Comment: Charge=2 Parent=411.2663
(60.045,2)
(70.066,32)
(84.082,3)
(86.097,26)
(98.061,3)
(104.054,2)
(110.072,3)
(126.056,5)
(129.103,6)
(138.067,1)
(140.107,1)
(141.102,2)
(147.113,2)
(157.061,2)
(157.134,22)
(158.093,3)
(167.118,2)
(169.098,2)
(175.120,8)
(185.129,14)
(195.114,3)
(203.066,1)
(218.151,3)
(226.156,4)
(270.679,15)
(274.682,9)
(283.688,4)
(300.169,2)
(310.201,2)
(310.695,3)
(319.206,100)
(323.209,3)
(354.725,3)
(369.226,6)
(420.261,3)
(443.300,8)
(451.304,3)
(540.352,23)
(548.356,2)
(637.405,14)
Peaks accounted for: y2 (218.151), y4 (443.300), y5 (540.352), y5^2 (270.679), y6 (637.405), y6^2 (319.206), y7^2 (354.725), b2 (185.129), y6-17^2 (310.695), b2-18 (167.118), a2 (157.134), internal-AP-28 (141.102), internal-AP (169.098), internal-PP (195.114), internal-PK (226.156), internal-PPK (323.209), internal-PPPK (420.261), internal-PPKK (451.304), internal-PPPKK (548.356), immonium P (70.066), immonium K-17 (84.082), immonium L/I (86.097)
Candidate peptides: {"LAPPPKKA": "99%"}
Chemical formula: C39H68N10O9
Precursor error: +1.2 ppm
Share of listed intensity explained: 83%
Bond coverage: 5 of 7
Source protein: Astrocytic phosphoprotein PEA-15 (PEA15, Q15121)
Position in protein: 123-130
Precursor neutral mass: 820.518 Da

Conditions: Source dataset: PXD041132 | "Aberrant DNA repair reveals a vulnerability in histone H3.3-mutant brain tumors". The sample analysed here came from Homo sapiens. The sample was digested using trypsin. Mass spectrometer: Q Exactive HF. Fragmentation method: HCD.